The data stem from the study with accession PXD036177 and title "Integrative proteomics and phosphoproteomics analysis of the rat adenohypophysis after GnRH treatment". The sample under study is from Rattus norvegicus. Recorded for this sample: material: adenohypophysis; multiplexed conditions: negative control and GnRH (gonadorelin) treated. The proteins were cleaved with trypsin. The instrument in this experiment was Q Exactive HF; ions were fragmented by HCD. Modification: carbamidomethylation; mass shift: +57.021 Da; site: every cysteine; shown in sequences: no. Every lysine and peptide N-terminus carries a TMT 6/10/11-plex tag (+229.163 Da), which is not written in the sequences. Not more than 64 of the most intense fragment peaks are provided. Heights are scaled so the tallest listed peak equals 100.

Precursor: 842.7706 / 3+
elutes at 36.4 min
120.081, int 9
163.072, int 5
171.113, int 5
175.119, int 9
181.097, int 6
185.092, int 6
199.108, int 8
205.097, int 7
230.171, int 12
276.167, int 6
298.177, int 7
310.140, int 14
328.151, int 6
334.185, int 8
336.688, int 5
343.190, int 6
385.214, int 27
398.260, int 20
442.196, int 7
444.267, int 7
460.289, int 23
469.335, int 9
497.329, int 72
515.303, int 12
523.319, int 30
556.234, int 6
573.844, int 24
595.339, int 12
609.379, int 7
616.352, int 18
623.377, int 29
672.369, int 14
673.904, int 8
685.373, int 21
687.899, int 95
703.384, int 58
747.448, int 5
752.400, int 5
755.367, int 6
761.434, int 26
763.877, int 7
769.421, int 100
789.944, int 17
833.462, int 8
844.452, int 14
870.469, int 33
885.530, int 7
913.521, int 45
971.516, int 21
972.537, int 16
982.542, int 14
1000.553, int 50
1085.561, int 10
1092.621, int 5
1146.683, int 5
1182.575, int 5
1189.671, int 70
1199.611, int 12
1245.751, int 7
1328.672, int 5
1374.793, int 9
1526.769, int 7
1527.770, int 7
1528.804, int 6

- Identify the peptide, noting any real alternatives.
  DVATSPISPTENNTTPPDALTR (confidence 99%)

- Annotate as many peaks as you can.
  internal VA (171.113); y(1) (175.119); internal PT-H2O (181.097); internal SP (185.092); internal PT (199.108); intact tag (230.171); y(2) (276.167); internal SPI (298.177); internal PTE (328.151); y(6)^2 (336.688); y(7)^2 (385.214); internal PTEN (442.196); b(2) (444.267); y(4) (460.289); b(3) (515.303); internal PTENN (556.234); b(4) (616.352); y(6) (672.369); b(5)-H2O (685.373); b(5) (703.384); y(7)-NH3 (752.400); y(14)-NH3^2 (755.367); y(14)^2 (763.877); y(7) (769.421); y(8) (870.469); a(7) (885.530); b(7) (913.521); y(9) (971.516); b(8)-H2O (982.542); b(8) (1000.553); y(10) (1085.561); y(11)-NH3 (1182.575); y(11) (1199.611)
Apparently also in the isolation window: KITEDTVEFGS (2+), giving y(2) (163.072); y(3) (310.140); b(6) (1146.683); b(7) (1245.751); b(8) (1374.793)